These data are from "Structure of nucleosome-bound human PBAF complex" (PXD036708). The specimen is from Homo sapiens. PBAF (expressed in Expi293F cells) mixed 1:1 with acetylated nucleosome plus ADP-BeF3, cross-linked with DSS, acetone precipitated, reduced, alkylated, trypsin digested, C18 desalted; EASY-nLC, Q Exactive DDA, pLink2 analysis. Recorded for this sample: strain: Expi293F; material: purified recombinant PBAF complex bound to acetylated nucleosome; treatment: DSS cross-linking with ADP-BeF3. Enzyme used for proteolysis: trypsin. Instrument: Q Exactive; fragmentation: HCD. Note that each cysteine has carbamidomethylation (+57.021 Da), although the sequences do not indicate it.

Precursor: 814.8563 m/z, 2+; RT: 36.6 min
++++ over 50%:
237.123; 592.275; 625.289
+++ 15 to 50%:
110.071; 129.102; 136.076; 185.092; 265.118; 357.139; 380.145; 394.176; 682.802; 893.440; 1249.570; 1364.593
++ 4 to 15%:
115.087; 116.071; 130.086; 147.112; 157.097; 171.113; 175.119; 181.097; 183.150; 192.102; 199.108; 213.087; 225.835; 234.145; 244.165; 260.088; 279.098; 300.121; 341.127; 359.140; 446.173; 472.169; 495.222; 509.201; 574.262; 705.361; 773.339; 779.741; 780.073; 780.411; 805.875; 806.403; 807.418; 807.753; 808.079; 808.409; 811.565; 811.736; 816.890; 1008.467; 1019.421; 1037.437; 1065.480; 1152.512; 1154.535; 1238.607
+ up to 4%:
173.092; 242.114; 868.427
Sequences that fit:
1. TYDPSGDSTLPTCSK, probability 99%
Mods: only the fixed ones
Molecular formula: C67H105N17O28S
Calculated mass: 1627.7036 Da
Precursor error: -3.4 ppm
Intensity explained: 79%
Backbone bonds with an ion: 13 of 14
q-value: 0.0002
Protein: Nucleolar protein 58 (NOP58, Q9Y2X3)
Taxon: Homo sapiens
Observed mass: 1627.698 Da
Peak identities: 147.112 -> y1, 234.145 -> y2, 394.176 -> y3, 495.222 -> y4, 592.275 -> y5, 705.361 -> y6, 806.403 -> y7, 893.440 -> y8, 1008.467 -> y9, 1065.480 -> y10, 1152.512 -> y11, 1249.570 -> y12, 625.289 -> y12++, 1364.593 -> y13, 682.802 -> y13++, 265.118 -> b2, 380.145 -> b3, 1037.437 -> b10, 129.102 -> y1-H2O, 130.086 -> y1-NH3, 574.262 -> y5-H2O, 1019.421 -> b10-H2O, 237.123 -> a2, 157.097 -> int. PS-CO, 171.113 -> int. PT-CO, 181.097 -> int. PT-H2O, 185.092 -> int. PS, 199.108 -> int. PT, 213.087 -> int. DP, 242.114 -> int. PSG, 260.088 -> int. SGD, 279.098 -> int. YD, 300.121 -> int. DPS, 341.127 -> int. PTC-H2O, 357.139 -> int. DPSG, 359.140 -> int. PTC, 446.173 -> int. PTCS, 136.076 -> imm Y